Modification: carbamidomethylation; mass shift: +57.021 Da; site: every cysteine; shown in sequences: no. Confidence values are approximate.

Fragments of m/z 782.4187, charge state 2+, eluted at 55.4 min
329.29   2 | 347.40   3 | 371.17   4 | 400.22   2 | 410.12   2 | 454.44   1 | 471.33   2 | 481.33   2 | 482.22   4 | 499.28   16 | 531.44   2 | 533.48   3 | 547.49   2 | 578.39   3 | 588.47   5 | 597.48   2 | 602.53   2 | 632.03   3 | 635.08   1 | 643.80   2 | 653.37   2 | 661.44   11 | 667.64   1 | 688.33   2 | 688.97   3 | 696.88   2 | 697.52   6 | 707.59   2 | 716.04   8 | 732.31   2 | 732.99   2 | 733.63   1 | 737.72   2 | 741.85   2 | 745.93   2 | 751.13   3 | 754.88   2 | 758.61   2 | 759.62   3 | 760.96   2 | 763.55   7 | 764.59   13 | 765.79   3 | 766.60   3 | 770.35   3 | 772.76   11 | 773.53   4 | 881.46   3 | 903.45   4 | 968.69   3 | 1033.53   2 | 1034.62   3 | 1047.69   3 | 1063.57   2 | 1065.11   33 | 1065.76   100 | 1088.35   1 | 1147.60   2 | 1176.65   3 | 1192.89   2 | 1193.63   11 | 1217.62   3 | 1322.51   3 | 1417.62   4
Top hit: VAAEQPSTLNAESIK[Label:13C(6)] (99%)
Share of listed intensity explained: 48%; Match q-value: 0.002; From protein: Cell wall assembly regulator SMI1 (SMI1, P32566); Residues: 369-383; Taxon: Saccharomyces cerevisiae; Precursor neutral mass: 1562.823 Da
Peaks accounted for:
329.29   2 unassigned | 347.40   3 unassigned | 371.17   4 b4 | 400.22   2 unassigned | 410.12   2 unassigned | 454.44   1 unassigned | 471.33   2 unassigned | 481.33   2 b5-H2O | 482.22   4 unassigned | 499.28   16 b5 | 531.44   2 unassigned | 533.48   3 y10^2 | 547.49   2 unassigned | 578.39   3 b6-H2O | 588.47   5 unassigned | 597.48   2 y11^2 | 602.53   2 unassigned | 632.03   3 unassigned | 635.08   1 unassigned | 643.80   2 unassigned | 653.37   2 unassigned | 661.44   11 unassigned | 667.64   1 unassigned | 688.33   2 unassigned | 688.97   3 unassigned | 696.88   2 unassigned | 697.52   6 y13^2 | 707.59   2 unassigned | 716.04   8 unassigned | 732.31   2 unassigned | 732.99   2 unassigned | 733.63   1 unassigned | 737.72   2 unassigned | 741.85   2 unassigned | 745.93   2 unassigned | 751.13   3 unassigned | 754.88   2 unassigned | 758.61   2 unassigned | 759.62   3 unassigned | 760.96   2 unassigned | 763.55   7 y7-NH3 | 764.59   13 unassigned | 765.79   3 unassigned | 766.60   3 unassigned | 770.35   3 unassigned | 772.76   11 unassigned | 773.53   4 unassigned | 881.46   3 y8 | 903.45   4 unassigned | 968.69   3 y9 | 1033.53   2 unassigned | 1034.62   3 unassigned | 1047.69   3 y10-H2O | 1063.57   2 unassigned | 1065.11   33 unassigned | 1065.76   100 y10 | 1088.35   1 unassigned | 1147.60   2 unassigned | 1176.65   3 y11-NH3 | 1192.89   2 unassigned | 1193.63   11 y11 | 1217.62   3 unassigned | 1322.51   3 unassigned | 1417.62   4 unassigned

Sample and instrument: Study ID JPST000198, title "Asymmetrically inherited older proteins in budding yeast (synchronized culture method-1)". The sample comes from Saccharomyces cerevisiae. Sample conditions: material: mother cells; treatment: alpha-factor synchronization; time: one cell cycle after G1 release; fraction: fraction 4. Cleavage enzyme: trypsin. Instrument | LTQ Orbitrap. Fragments were measured at unit resolution, so match them within 0.5 m/z.